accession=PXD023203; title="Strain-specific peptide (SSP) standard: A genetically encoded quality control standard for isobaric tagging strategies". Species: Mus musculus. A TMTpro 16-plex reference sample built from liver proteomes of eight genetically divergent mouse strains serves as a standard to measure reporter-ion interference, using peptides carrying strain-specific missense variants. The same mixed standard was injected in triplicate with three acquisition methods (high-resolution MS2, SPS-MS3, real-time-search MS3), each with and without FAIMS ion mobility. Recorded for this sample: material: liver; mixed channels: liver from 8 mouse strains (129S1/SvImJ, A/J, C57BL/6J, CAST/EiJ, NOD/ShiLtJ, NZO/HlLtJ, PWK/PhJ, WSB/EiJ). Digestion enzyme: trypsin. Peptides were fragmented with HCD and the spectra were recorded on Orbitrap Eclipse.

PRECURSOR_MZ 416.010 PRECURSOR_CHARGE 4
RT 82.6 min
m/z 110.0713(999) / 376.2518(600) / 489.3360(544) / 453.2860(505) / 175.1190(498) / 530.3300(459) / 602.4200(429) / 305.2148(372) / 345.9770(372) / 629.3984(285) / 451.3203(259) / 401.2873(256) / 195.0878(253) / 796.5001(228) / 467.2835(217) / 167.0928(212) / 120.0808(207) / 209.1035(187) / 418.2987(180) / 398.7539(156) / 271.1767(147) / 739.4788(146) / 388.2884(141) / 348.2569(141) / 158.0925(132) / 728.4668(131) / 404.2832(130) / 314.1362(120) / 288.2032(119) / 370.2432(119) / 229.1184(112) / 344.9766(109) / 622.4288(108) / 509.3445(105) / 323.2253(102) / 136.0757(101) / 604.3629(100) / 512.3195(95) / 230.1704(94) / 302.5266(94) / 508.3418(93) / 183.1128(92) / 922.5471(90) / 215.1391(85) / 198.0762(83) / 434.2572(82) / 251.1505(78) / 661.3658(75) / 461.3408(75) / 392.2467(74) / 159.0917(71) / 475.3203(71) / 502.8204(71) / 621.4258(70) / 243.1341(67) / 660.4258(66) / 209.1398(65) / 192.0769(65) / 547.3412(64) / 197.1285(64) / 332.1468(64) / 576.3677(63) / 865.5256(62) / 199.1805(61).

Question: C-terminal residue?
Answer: R (arginine).

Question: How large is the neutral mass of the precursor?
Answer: Neutral mass = 4 × (m/z − 1.00728) = 1660.011 Da.

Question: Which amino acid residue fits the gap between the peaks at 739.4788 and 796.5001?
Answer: The spacing comes out at 57.0213. That corresponds to glycine (G), residue mass 57.0215.

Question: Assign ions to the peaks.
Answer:
| m/z | ion |
|---|---|
| 110.0713 | immonium H |
| 158.0925 | y1-NH3 |
| 167.0928 | int(HG-CO) |
| 175.1190 | y1 |
| 195.0878 | int(HG) |
| 215.1391 | int(EL-CO) |
| 229.1184 | int(VE) |
| 243.1341 | int(EL) |
| 251.1505 | int(LH) |
| 271.1767 | y2-NH3 |
| 288.2032 | y2 |
| 305.2148 | tag ion |
| 332.1468 | int(HGH) |
| 348.2569 | a1 |
| 370.2432 | b4^2+ |
| 376.2518 | b1 |
| 398.7539 | b5^2+ |
| 401.2873 | y3 |
| 461.3408 | a2 |
| 467.2835 | b6^2+ |
| 489.3360 | b2 |
| 512.3195 | y4-H2O |
| 530.3300 | y4 |
| 602.4200 | b3 |
| 629.3984 | y5 |
| 728.4668 | y6 |
| 739.4788 | b4 |
| 796.5001 | b5 |
| 865.5256 | y7 |
| 922.5471 | y8 |

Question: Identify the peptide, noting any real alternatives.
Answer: [TMTpro]-ALLHGHVVELLR
P(correct): 0.99

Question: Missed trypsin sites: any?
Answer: No site was missed.